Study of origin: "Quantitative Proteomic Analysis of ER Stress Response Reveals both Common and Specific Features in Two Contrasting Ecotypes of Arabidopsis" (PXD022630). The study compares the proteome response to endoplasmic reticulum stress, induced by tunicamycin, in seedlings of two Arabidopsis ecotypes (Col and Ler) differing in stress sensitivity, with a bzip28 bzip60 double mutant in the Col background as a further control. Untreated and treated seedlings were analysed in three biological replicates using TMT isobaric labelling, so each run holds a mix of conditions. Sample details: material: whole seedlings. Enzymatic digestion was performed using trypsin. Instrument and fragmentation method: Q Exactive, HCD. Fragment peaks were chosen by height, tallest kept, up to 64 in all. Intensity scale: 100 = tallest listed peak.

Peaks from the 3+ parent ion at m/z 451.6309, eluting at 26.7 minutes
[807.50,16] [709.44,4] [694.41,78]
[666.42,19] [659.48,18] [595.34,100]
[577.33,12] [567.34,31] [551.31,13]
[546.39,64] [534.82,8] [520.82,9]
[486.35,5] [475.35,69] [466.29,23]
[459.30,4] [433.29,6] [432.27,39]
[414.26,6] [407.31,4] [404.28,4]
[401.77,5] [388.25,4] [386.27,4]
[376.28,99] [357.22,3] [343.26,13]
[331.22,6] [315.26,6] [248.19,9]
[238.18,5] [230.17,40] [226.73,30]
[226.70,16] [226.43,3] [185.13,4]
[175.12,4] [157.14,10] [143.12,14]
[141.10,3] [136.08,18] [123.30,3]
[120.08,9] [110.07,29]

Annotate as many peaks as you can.
376.28: y1+
475.35: y2+
238.18: y2++
546.39: y3+
659.48: y4+
331.22: b1+
432.27: b2+
595.34: b3+
694.41: b4+
807.50: b5+
414.26: b2-H2O+
577.33: b3-H2O+
404.28: a2+
567.34: a3+
666.42: a4+
157.14: int LA-CO
185.13: int LA
136.08: Y immonium
230.17: tag ion

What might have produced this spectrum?
1. [TMT6plex]-TTYVLAVK[TMT6plex] (0.99)

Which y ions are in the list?
y1, y2, y3 and y4.

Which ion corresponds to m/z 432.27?
The peak at m/z 432.27 is b2+: the first 2 residues (TT), charge 1+.

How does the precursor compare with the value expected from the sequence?
Theory gives m/z 451.6233; the error is then +16.8 ppm.